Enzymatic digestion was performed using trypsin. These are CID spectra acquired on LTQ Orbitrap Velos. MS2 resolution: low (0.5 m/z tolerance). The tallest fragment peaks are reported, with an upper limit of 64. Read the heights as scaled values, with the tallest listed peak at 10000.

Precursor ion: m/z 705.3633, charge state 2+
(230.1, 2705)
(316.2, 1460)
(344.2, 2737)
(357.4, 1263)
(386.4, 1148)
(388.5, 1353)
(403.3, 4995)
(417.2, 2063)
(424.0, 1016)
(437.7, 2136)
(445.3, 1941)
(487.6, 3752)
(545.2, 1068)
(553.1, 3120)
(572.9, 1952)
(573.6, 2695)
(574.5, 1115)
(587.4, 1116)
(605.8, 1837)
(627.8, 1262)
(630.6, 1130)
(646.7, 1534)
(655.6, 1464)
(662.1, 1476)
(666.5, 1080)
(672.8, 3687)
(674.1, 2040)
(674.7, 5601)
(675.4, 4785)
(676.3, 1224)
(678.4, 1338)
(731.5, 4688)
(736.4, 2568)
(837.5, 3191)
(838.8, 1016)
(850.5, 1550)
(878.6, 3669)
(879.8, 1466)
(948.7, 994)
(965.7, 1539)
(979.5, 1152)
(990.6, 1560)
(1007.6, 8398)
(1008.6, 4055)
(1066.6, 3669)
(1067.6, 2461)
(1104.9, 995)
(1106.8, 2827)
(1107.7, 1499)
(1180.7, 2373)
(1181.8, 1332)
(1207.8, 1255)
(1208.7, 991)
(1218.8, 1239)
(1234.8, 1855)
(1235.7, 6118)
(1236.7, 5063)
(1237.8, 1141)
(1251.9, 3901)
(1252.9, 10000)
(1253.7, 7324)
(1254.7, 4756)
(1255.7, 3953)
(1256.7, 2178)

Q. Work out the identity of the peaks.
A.
* 344.2 = b1
* 403.3 = y3
* 445.3 = b2
* 731.5 = b5
* 736.4 = y6
* 837.5 = y7
* 850.5 = a6
* 878.6 = b6
* 990.6 = b7-NH3
* 1007.6 = b7
* 1008.6 = b7 13C
* 1066.6 = y9
* 1067.6 = y9 13C
* 1106.8 = b8
* 1107.7 = b8 13C
* 1235.7 = b9
* 1236.7 = b9 13C

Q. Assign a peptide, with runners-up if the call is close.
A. [TMT6plex]-NTQTGFEVER 0.99